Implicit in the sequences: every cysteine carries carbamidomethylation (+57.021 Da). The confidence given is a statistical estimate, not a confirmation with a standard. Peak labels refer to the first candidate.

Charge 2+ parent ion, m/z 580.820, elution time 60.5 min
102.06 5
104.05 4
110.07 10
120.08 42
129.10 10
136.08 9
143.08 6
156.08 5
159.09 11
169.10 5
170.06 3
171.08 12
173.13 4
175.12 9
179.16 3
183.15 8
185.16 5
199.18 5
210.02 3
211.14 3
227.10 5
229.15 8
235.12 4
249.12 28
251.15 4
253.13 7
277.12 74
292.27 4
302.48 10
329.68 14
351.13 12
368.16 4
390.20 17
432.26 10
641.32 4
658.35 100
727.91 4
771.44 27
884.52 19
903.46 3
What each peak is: y6 658.35, b2 277.12, immonium F 120.08, a2 249.12, y7 771.44, y8 884.52, b3 390.20, y6^2+ 329.68, y4 432.26, y1 175.12, LP-CO internal 183.15, immonium E 102.06, PE internal 227.10, y6-NH3 641.32, LP internal 211.14
Possible sequences:
#1 FEILPEGSLR, 0.99
Share of listed intensity explained: 70% | Cleavages seen: 5 of 9 | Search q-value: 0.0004 | Protein match: Hemicentin-2 (HMCN2, Q8NDA2) | Precursor neutral mass: 1159.625 Da | Stretches of unproven order: F1-E2, P5-E6, G7-L9

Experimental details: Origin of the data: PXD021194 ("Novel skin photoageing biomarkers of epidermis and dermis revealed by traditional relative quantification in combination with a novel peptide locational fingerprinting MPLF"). Species sampled: Homo sapiens. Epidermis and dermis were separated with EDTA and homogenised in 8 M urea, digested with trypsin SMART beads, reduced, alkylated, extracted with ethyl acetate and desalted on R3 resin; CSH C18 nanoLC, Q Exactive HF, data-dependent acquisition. The digest was prepared with trypsin.